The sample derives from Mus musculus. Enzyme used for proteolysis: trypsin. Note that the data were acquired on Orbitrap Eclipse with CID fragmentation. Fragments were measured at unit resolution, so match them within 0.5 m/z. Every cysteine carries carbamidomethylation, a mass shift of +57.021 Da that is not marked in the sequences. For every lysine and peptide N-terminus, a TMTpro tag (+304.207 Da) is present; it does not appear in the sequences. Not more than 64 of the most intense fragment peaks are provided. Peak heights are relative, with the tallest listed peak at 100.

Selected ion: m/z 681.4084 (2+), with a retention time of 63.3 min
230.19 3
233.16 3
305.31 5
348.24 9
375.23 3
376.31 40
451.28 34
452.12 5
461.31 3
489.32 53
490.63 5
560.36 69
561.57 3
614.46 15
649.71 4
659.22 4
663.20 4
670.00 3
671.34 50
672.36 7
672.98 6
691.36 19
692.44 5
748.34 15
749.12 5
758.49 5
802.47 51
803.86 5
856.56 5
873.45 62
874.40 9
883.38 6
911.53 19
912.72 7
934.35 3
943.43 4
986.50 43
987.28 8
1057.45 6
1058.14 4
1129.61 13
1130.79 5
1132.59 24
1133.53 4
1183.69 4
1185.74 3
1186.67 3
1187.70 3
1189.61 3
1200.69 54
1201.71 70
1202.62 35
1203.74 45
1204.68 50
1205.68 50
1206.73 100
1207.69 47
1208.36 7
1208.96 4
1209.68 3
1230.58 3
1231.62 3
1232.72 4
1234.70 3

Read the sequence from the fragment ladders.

Precursor m/z 681.4084, charge 2+, neutral mass 1360.802 Da.

y ions in order from the C-terminus, measured from water plus a proton (19.018):
y1 451.28: +432.26 = K(+304.21)
y2 614.46: +163.18 = Y
y3 671.34: +56.88 = G
y4 802.47: +131.13 = M
y5 873.45: +70.98 = A
y6 986.50: +113.05 = L/I
From the last y ion up to MH+: 375.31 = A with the terminal +304.21

b fragments, read from the N-terminus, starting with one proton (1.007):
b1 376.31: +375.30 = A with the terminal +304.21
b2 489.32: +113.01 = L/I
b3 560.36: +71.04 = A
b4 691.36: +131.00 = M
b5 748.34: +56.98 = G
b6 911.53: +163.19 = Y
Final b -> MH+ less water: 432.27 = K(+304.21)

ALAMGYK matches; calculated mass 1360.803 Da. These steps cannot tell L from I.

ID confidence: 99%
Peak assignments: y1 = 451.28, y2 = 614.46, y3 = 671.34, y4 = 802.47, y5 = 873.45, y6 = 986.50, b1 = 376.31, b2 = 489.32, b3 = 560.36, b4 = 691.36, b5 = 748.34, b6 = 911.53, a1 = 348.24, a2 = 461.31, y1 M+1 = 452.12, b4 M+1 = 692.44, y5 M+1 = 874.40, b6 M+1 = 912.72